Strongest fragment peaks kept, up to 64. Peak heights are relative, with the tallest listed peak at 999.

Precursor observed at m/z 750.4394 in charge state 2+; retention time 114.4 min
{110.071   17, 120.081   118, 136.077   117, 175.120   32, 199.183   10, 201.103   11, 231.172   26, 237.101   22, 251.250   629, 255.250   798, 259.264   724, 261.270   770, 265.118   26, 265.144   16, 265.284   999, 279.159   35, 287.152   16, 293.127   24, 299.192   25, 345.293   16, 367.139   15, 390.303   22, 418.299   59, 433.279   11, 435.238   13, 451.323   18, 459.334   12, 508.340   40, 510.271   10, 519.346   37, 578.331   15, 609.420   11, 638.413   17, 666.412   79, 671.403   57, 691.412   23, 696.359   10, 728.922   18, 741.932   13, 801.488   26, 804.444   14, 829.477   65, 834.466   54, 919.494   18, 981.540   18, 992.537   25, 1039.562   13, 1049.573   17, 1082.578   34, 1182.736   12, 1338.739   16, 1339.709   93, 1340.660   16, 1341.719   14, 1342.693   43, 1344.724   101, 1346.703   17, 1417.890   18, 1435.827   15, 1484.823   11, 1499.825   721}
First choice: [TMTpro]-LTFYYGK[TMTpro]
Probability: 90%
Error: -2.6 ppm
Explained intensity: 13%
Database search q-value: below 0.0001
Species: Cricetulus griseus
Measured neutral mass: 1498.864 Da
Residues whose order the peaks leave open: none
Peak annotations: F immonium = 120.081, Y immonium = 136.077, a1 = 390.303, b1 = 418.299, y1 = 451.323, y2 = 508.340, b2 = 519.346, a3 = 638.413, b3 = 666.412, y3 = 671.403, parent-NH3++ = 741.932, b4 = 829.477, y4 = 834.466, y5 = 981.540, b5 = 992.537, b6 = 1049.573, y6 = 1082.578

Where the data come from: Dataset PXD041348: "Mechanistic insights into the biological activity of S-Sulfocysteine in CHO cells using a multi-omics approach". organism=Cricetulus griseus. Recorded for this sample: run type: fraction series; strain: CHO-K1 GS; material: cells; extract: tryptic peptides, high pH reversed-phase fraction; fraction: fraction 4. Proteins were digested with trypsin. The spectra were recorded on timsTOF Pro.